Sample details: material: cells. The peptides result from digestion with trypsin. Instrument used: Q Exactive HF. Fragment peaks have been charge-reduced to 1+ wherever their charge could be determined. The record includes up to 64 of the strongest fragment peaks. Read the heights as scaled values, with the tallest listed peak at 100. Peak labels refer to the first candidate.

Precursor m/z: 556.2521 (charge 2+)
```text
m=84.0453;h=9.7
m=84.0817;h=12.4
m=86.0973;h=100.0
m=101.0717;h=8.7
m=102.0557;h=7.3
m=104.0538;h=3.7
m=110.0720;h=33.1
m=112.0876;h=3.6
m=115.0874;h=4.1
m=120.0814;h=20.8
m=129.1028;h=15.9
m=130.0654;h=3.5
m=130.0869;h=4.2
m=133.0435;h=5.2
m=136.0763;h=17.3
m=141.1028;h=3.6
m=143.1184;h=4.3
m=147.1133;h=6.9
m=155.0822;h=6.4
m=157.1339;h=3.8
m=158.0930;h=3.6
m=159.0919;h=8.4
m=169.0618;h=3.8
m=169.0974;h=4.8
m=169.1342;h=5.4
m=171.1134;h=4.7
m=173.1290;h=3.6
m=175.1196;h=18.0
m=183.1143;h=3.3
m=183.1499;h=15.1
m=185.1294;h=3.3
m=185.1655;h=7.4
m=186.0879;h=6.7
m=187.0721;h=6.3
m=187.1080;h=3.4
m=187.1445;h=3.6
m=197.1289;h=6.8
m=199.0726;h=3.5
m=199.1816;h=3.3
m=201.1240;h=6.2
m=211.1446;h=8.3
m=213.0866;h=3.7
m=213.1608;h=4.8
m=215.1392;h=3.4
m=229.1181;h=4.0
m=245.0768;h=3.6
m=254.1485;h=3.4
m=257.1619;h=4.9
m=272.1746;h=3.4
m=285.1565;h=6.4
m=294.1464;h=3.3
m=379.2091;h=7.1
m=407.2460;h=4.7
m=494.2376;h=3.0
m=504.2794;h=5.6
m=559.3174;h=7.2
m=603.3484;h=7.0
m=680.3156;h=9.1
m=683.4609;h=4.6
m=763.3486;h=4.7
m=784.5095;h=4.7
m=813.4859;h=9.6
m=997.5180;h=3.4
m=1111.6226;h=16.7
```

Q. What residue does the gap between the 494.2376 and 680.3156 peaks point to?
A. The spacing comes out at 186.0780. That corresponds to tryptophan (W), residue mass 186.0793.

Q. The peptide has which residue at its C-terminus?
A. The residue is arginine (R).

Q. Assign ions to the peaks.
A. 175.1196 y1 +R, 379.2091 y3 +FG, 494.2376 y4 +D, 680.3156 y5 +W, 285.1565 b4, 158.0930 y1-NH3, 257.1619 a4, 86.0973 imm L/I, 104.0538 imm M, 112.0876 imm R-NH3, 120.0814 imm F, 159.0919 imm W

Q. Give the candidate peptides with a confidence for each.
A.
  GGGLM(+15.99)WDFGR, 99%

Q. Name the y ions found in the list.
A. y1, y3, y4 and y5.

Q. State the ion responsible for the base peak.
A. The ion imm L/I gives the peak at m/z 86.0973; it corresponds to the immonium ion of leucine or isoleucine.

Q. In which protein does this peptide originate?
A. Putrescine aminotransferase (patA1, A0ABY3YVX3), residues 441 to 450.